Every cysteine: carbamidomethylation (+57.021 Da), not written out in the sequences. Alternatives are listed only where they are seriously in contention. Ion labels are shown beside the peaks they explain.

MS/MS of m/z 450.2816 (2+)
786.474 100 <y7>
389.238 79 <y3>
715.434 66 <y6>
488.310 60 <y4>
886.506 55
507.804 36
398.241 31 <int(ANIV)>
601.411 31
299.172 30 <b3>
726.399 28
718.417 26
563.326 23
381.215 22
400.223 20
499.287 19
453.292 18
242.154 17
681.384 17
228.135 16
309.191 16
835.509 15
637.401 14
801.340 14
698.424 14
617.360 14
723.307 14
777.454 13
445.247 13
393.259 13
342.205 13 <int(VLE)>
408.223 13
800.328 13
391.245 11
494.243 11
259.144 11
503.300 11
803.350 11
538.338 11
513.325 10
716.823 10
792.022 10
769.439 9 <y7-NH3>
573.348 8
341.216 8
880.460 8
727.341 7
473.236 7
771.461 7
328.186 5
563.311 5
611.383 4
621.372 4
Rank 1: IANIVLEK, probability 95%
Mods: none
Molecular formula: C41H74N10O12
Monoisotopic mass: 898.5488 Da
Precursor error: -0.1 ppm
Intensity explained: 37%
Bond coverage: 5 of 7
Protein: Transcription termination factor Rho (rho, A0A1M5IP70)
Species: Flavobacterium johnsoniae
Order taken from the database: L6-K8

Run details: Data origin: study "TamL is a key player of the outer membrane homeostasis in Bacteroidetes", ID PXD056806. The sample under study is from Flavobacterium johnsoniae. Sample details: medium: CYE medium. Enzyme used for proteolysis: trypsin. Source instrument: timsTOF Pro.